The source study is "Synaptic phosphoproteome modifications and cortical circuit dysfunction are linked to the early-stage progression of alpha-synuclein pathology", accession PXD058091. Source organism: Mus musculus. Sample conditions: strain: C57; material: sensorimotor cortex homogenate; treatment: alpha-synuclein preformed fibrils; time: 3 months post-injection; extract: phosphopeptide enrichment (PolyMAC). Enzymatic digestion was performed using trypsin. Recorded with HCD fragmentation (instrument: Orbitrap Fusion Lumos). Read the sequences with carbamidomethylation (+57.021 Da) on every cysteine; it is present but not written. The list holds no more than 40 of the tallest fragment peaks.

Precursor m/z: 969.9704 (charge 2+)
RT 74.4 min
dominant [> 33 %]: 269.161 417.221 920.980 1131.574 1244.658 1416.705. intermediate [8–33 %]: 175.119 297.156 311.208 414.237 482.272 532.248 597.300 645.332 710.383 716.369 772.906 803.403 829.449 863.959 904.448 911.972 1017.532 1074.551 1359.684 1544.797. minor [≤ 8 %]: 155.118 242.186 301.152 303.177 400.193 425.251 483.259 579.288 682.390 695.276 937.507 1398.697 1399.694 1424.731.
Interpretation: GGS[Phospho]LKGDIGGLTSALDNQR (confidence 99%)
Chemical formula: C76H132N25O32P; Theoretical neutral mass: 1937.9208 Da; Explained intensity: 88%; Bond coverage: 16 of 18; Species: Mus musculus; Precursor neutral mass: 1937.926 Da
Explained peaks: 175.119 y1, 242.186 int. LK, 297.156 b4-H3PO4, 301.152 int. KGD, 303.177 y2, 400.193 y3-NH3, 414.237 int. LKGD, 417.221 y3, 425.251 b5-H3PO4, 482.272 b6-H3PO4, 532.248 y4, 597.300 b7-H3PO4, 645.332 y5, 695.276 b7, 710.383 b8-H3PO4, 716.369 y6, 772.906 y15(2+), 803.403 y7, 829.449 y16(2+), 863.959 y17-H3PO4(2+), 904.448 y8, 920.980 p-H3PO4(2+), 937.507 b11-H3PO4, 1017.532 y9, 1074.551 y10, 1131.574 y11, 1244.658 y12, 1359.684 y13, 1398.697 y14-H2O, 1399.694 y14-H2O+i, 1416.705 y14, 1424.731 b16-H3PO4, 1544.797 y15